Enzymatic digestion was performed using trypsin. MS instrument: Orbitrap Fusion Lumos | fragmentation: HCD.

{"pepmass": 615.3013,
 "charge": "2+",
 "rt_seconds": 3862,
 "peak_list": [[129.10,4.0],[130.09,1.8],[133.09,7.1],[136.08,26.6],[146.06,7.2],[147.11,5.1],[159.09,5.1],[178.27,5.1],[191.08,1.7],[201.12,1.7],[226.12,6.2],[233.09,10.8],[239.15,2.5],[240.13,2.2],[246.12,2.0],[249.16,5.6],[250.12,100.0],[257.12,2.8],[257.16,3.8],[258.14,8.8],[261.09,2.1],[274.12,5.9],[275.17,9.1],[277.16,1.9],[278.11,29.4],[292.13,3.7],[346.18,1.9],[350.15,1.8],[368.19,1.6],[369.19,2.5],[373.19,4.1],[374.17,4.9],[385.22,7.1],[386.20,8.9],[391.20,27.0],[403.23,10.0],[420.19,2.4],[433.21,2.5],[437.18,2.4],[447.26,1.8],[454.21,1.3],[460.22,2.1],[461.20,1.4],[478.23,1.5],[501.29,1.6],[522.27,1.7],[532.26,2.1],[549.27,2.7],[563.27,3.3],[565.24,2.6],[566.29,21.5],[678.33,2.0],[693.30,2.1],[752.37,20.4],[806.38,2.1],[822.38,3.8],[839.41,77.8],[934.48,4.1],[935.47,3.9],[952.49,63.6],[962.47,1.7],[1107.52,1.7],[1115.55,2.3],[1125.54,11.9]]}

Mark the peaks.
{"250.12": "a2", "839.41": "y6", "952.49": "y7", "278.11": "b2", "391.20": "b3", "136.08": "imm. Y", "566.29": "y4", "752.37": "y5", "403.23": "y3", "275.17": "y2", "386.20": "y3-NH3", "258.14": "y2-NH3", "385.22": "y3-H2O", "274.12": "SW internal", "249.16": "YL-CO internal", "147.11": "y1", "159.09": "imm. W", "374.17": "b3-NH3", "934.48": "y7-H2O", "373.19": "b3-H2O", "129.10": "y1-H2O", "935.47": "y7-NH3", "822.38": "y6-NH3", "257.16": "y2-H2O", "292.13": "YQ internal", "257.12": "QQ internal", "549.27": "y4-NH3", "565.24": "SWYQ internal", "437.18": "SWY internal", "420.19": "YQQ internal", "1115.55": "y8", "261.09": "b2-NH3", "460.22": "b4-H2O", "246.12": "SW-CO internal", "277.16": "YL internal", "130.09": "y1-NH3", "350.15": "WY internal", "201.12": "LS internal", "478.23": "b4", "461.20": "b4-NH3"}

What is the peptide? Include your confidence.
NYLSWYQQK
Confidence: very high, 99%

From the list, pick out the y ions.
y1, y2, y3, y4, y5, y6, y7 and y8.